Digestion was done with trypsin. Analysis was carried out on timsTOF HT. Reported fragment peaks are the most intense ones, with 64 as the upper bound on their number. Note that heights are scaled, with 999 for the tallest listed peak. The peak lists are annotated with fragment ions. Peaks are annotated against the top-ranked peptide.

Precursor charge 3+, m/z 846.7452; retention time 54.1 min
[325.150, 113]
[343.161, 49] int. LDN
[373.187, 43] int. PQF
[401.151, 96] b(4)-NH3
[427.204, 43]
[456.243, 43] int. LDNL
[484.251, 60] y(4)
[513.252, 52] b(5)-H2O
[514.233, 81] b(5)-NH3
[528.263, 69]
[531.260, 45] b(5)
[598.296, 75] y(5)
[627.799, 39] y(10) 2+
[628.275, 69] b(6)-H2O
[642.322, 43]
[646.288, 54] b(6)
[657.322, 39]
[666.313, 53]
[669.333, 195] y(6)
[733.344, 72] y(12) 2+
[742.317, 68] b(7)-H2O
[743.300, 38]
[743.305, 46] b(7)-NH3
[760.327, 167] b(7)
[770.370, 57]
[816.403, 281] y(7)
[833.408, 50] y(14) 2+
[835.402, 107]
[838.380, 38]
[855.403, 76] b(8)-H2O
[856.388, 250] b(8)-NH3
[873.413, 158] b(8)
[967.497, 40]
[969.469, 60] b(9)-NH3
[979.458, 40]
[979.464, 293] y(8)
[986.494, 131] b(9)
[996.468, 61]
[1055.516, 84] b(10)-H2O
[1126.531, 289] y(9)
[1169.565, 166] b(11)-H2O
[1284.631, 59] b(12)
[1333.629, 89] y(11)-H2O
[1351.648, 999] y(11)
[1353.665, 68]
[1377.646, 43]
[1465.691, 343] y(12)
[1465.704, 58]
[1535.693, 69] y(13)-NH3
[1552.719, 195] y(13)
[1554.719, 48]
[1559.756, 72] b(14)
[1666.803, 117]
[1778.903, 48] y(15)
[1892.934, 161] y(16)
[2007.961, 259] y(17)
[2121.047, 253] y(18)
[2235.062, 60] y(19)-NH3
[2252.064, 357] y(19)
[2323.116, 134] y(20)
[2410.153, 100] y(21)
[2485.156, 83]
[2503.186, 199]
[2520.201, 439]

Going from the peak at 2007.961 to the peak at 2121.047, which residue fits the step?
Spacing 113.086 -> leucine or isoleucine (L/I), residue mass 113.084.

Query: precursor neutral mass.
The calculation (m/z − 1.00728) × 3 returns 2537.214 Da.

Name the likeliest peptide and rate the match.
QSAMLDNLLSNPQFYFANEHAK
Certainty: firm
Other possibilities: none

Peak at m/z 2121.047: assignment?
m/z 2121.047 corresponds to y(18), i.e. the last 18 residues (LDNLLSNPQFYFANEHAK), charge 1+.

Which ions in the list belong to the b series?
b5, b6, b7, b8, b9, b12 and b14.

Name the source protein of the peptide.
Insulinase family protein (D1632_06190, A0A3M7L9I9), residues 641 to 662; the same sequence is also encoded elsewhere (other genes: 1).

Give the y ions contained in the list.
y4, y5, y6, y7, y8, y9, y10, y11, y12, y13, y14, y15, y16, y17, y18, y19, y20 and y21.